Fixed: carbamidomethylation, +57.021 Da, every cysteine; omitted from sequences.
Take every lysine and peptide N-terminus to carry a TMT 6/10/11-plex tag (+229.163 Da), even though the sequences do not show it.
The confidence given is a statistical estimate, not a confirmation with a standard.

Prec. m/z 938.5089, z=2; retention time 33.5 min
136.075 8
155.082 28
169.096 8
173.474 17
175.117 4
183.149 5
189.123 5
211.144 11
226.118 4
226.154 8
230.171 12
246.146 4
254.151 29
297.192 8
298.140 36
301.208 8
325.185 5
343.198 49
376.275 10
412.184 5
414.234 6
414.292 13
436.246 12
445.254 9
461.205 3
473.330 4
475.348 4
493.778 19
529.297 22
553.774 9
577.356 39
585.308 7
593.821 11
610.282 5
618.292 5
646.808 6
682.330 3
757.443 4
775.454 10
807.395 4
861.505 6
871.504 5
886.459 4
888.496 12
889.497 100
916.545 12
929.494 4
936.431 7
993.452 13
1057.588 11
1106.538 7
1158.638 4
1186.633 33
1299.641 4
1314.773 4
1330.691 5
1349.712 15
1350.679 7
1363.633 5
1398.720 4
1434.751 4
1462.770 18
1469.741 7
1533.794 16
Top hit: AIYPTNPAEYLAPGVA, confident
PTMs: only the fixed ones | Calculated monoisotopic mass: 1874.9981 Da | Error: +2.7 ppm | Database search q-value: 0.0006 | Protein: Flagellar associated protein (CHLRE_12g544450v5, A0A2K3D6N5) | Position in protein: 765-780 | Order not fixed by the main ion series: P4-T5, P7-A8, V15-A16
Annotated peaks: immonium Y 136.075, internal PG 155.082, internal PA 169.096, y2 189.123, internal APG 226.118, tag ion 230.171, y3 246.146, internal PGV 254.151, internal PAE 298.140, b1 301.208, y4-H2O 325.185, y4 343.198, internal NPAE 412.184, y5 414.234, b2 414.292, internal PAEY 461.205, b3 577.356, internal PTNPAE 610.282, b5-H2O 757.443, b5 775.454, a6 861.505, b6 889.497, p-H2O^2 929.494, b8 1057.588, a9 1158.638, b9 1186.633, y13 1299.641, b10 1349.712, b11 1462.770, b12 1533.794

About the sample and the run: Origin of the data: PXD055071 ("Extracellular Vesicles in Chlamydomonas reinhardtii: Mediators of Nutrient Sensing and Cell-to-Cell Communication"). Sampled organism(s): Chlamydomonas reinhardtii. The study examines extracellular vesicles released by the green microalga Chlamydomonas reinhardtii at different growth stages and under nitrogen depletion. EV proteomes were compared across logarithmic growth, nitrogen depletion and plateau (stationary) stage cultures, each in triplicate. Sample conditions: material: extracellular vesicles from culture medium. Protease: trypsin. The instrument in this experiment was Orbitrap Fusion; ions were fragmented by HCD.